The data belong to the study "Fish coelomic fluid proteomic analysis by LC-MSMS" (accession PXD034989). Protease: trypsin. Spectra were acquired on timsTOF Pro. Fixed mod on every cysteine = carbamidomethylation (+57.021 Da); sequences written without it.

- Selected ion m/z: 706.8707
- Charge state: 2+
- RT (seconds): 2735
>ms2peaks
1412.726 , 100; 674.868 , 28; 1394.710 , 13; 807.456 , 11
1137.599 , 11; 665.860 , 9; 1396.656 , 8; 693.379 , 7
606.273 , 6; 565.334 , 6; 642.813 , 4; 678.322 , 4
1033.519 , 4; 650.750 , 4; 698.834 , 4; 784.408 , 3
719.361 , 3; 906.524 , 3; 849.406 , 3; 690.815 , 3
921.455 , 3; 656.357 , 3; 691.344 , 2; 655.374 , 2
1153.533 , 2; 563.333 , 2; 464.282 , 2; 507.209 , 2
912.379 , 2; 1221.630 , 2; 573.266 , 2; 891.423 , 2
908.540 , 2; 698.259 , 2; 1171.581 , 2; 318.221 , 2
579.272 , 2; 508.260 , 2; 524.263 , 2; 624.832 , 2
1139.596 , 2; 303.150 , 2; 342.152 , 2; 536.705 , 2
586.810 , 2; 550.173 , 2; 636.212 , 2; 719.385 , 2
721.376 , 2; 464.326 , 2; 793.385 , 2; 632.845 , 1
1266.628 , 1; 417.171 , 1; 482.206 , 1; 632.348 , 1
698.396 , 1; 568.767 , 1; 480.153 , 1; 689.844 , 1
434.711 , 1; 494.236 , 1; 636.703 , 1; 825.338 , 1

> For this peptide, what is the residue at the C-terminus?
Lysine, i.e. K.

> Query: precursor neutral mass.
It is 1411.727 Da, since (m/z − 1.00728) × 2 gives that value.

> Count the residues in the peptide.
Its length is 12 residues.

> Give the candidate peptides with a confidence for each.
KM[+15.9949]CAVIETFGIK, probability 99%

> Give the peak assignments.
y4 (464.282), y5 (565.334), y7 (807.456), y8 (906.524), y10 (1137.599), y11++ (642.813), b4 (507.209), b5 (606.273), b6 (719.361), b10 (1153.533), b11 (1266.628), b10-NH3++ (568.767), p-CH4SO++ (674.868), p (1412.726)